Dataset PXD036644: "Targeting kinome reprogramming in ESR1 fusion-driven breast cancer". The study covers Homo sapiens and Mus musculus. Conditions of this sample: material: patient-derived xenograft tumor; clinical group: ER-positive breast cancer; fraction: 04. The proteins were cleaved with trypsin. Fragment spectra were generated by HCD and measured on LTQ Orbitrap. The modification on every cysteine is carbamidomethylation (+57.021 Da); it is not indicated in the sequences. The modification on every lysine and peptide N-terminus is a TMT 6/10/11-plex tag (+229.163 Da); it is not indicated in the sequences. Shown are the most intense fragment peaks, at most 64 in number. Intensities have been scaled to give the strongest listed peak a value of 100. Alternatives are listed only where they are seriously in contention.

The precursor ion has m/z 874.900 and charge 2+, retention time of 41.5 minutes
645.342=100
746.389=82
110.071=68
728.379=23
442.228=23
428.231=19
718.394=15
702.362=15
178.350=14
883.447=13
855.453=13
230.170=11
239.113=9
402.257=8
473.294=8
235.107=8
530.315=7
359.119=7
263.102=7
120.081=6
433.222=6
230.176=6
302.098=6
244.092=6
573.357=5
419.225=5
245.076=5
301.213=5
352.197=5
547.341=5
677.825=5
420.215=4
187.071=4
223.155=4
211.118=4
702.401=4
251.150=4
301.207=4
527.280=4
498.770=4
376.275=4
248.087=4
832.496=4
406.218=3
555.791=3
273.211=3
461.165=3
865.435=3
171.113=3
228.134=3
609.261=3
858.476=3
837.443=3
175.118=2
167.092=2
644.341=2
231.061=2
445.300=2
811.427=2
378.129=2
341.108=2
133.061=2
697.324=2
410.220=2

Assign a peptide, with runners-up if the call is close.
ATAGDTHLGGEDFDN (prob. 99%)

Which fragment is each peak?
110.071 → imm(H)
120.081 → imm(F)
133.061 → y_1+
171.113 → internal-LG
187.071 → internal-GE
211.118 → internal-TH-CO
223.155 → internal-HL-CO
228.134 → internal-LGG
230.170 → tag ion
231.061 → y_2-NH3+
235.107 → internal-DF-CO
239.113 → internal-TH
244.092 → internal-AGD
245.076 → internal-ED
248.087 → y_2+
251.150 → internal-HL
263.102 → internal-DF
273.211 → a_1+
301.207 → b_1+
302.098 → internal-GED
352.197 → internal-THL
359.119 → internal-GGED
378.129 → y_3-NH3+
402.257 → b_2+
433.222 → b_7-H2O++
442.228 → b_7++
445.300 → a_3+
473.294 → b_3+
498.770 → b_8++
527.280 → b_9++
530.315 → b_4+
555.791 → b_10++
645.342 → b_5+
677.825 → b_12++
718.394 → a_6+
728.379 → b_6-H2O+
746.389 → b_6+
855.453 → a_7+
865.435 → b_7-H2O+
883.447 → b_7+

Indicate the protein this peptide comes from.
Heat shock 70 kDa protein 1-like (HSPA1L, P34931, Homo sapiens), residues 223 to 237 (other genes whose proteins hold it: 11).

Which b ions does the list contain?
b1, b2, b3, b4, b5, b6, b7, b8, b9, b10 and b12.